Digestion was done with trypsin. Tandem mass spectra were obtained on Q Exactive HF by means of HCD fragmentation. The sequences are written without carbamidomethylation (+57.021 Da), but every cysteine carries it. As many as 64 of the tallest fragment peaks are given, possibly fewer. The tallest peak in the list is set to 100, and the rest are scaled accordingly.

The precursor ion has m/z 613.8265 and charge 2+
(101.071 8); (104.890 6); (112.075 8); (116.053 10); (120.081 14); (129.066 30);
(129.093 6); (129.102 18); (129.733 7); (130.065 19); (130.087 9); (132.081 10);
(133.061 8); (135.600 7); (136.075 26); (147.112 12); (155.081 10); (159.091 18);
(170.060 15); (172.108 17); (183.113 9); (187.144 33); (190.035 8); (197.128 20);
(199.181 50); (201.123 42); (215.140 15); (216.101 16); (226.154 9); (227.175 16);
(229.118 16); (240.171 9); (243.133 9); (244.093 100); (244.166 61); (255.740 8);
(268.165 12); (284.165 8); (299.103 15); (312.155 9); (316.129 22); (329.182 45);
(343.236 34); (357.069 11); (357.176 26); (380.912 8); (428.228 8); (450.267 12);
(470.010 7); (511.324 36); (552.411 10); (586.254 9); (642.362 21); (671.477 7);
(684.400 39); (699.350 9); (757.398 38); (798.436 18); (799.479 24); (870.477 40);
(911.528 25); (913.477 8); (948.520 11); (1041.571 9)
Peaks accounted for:
y1 147.11
y2 244.17
y5 511.32
y6 642.36
y7 757.40
y8 870.48
b2 129.07
b3 244.09
b4 357.18
y1-H2O 129.10
y1-NH3 130.09
y2-H2O 226.15
a2 101.07
a3 216.10
a4 329.18
internal PGL 268.17
Call: AGDIIDMPGLPK
Reliability: high
Other contenders: none found
PTMs: none
Molecular formula: C54H91N13O17S
Matched intensity: 40%
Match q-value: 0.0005
Precursor neutral mass: 1225.638 Da
Termini: one end was not made by the enzyme